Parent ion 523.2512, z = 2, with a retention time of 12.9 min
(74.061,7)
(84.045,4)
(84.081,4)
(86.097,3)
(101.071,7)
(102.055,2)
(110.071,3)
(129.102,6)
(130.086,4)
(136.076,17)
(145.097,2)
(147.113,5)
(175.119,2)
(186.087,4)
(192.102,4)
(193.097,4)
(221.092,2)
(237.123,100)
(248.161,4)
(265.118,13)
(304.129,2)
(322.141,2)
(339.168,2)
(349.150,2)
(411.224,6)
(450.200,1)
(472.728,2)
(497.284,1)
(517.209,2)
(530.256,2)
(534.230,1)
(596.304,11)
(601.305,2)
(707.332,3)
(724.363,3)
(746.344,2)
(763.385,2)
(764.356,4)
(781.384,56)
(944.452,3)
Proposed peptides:
1. TYGQGQYTK - high, 99%
Chemical formula: C46H68N12O16
Calculated mass: 1044.4876 Da
Precursor error: +0.2 ppm
Share of listed intensity explained: 91%
Bond coverage: 7 of 8
Stretches of unproven order: G5-Q6
Marked peaks:
(74.061,7) <a1>
(84.045,4) <imm. Q-NH3>
(84.081,4) <imm. K-NH3>
(86.097,3) <n/a>
(101.071,7) <imm. Q>
(102.055,2) <n/a>
(110.071,3) <n/a>
(129.102,6) <y1-H2O>
(130.086,4) <y1-NH3>
(136.076,17) <imm. Y>
(145.097,2) <n/a>
(147.113,5) <y1>
(175.119,2) <n/a>
(186.087,4) <GQ internal>
(192.102,4) <n/a>
(193.097,4) <YG-CO internal>
(221.092,2) <YG internal>
(237.123,100) <a2>
(248.161,4) <y2>
(265.118,13) <b2>
(304.129,2) <b3-H2O>
(322.141,2) <b3>
(339.168,2) <n/a>
(349.150,2) <YGQ internal>
(411.224,6) <y3>
(450.200,1) <b4>
(472.728,2) <y8 2+>
(497.284,1) <n/a>
(517.209,2) <n/a>
(530.256,2) <n/a>
(534.230,1) <n/a>
(596.304,11) <y5>
(601.305,2) <n/a>
(707.332,3) <y6-NH3>
(724.363,3) <y6>
(746.344,2) <n/a>
(763.385,2) <n/a>
(764.356,4) <y7-NH3>
(781.384,56) <y7>
(944.452,3) <y8>

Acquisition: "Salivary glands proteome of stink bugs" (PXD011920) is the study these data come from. Salivary glands of four mature females per species dissected, sonicated in extraction buffer, centrifuged; reduced, alkylated, 2D Clean-Up Kit, in-solution trypsin digestion; nanoLC-ESI Q Exactive Plus, positive mode. The proteins were cleaved with trypsin. For these measurements the instrument was Q Exactive Plus.